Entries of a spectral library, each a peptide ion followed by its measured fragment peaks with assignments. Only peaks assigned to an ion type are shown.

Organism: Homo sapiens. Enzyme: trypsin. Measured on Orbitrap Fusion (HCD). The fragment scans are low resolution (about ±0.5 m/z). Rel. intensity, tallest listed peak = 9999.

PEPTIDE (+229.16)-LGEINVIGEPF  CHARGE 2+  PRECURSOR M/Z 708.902
peak 166.04 874 [y1]
peak 263.18 9999 [y2]
peak 315.31 319 [a1]
peak 343.37 876 [b1]
peak 501.48 543 [a3]
peak 529.40 3015 [b3]
peak 614.48 839 [a4]
peak 642.47 1644 [b4]
peak 643.63 322 [b4 iso1]
peak 728.49 829 [a5]
peak 756.52 5844 [b5]
peak 827.68 2379 [a6]
peak 855.63 6069 [b6]
peak 968.70 2280 [b7]
peak 1025.77 1892 [b8]
peak 1026.71 331 [b8 iso1]
peak 1126.81 1472 [a9]
peak 1154.80 2571 [b9]
peak 1155.94 372 [b9 iso1]
Conf.: 99%